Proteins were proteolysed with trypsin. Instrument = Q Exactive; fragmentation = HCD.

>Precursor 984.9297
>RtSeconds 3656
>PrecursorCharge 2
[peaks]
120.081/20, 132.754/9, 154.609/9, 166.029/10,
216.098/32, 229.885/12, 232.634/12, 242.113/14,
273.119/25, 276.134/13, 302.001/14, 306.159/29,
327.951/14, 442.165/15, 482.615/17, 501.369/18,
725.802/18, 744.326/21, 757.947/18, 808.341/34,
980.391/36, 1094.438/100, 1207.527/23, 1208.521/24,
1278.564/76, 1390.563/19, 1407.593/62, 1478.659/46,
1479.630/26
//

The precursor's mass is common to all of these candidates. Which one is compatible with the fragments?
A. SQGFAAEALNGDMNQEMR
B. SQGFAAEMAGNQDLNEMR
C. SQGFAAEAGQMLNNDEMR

Answer: A, SQGFAAEALNGDMNQEMR. Totals of matched b and y ions: 10 for A, 6 for B and 7 for C.

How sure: 99%
What each peak is: imm. F 120.081, b2 216.098, b3 273.119, internal-GFA 276.134, y2 306.159, b8-H2O 744.326, y6 808.341, y8 980.391, y9 1094.438, y10 1207.527, y10 isotope 1208.521, y11 1278.564, y12-NH3 1390.563, y12 1407.593, y13 1478.659